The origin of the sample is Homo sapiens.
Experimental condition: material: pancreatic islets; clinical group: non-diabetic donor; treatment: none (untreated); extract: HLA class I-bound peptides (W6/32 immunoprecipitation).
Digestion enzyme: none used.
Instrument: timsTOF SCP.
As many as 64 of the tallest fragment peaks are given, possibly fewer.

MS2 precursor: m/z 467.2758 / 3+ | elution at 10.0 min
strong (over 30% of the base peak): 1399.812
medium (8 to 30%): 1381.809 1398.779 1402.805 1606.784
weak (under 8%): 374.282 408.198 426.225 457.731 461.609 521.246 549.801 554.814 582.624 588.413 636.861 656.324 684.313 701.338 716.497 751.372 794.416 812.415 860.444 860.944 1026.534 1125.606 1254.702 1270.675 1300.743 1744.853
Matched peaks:
- y(3), 374.282
- precursor-NH3^3+, 461.609
- b(4), 521.246
- b(9)-NH3^2+, 554.814
- y(5), 588.413
- a(5), 656.324
- b(5), 684.313
- y(6), 716.497
- b(6)-H2O, 794.416
- b(6), 812.415
- b(8), 1026.534
- b(9), 1125.606
- precursor, 1399.812
Peptide candidates:
1. RSYNYKTIVKK, high
Molecular formula: C64H106N18O17 | Monoisotopic mass: 1398.7983 Da | Precursor mass error: +5.2 ppm | Bonds covered: 5 of 10 | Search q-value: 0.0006 | From protein: Zinc finger protein 770 (ZNF770, Q6IQ21) | Protein positions: 328-338 | Precursor neutral mass: 1398.806 Da | Stretches of unproven order: R1-N4, T7-I8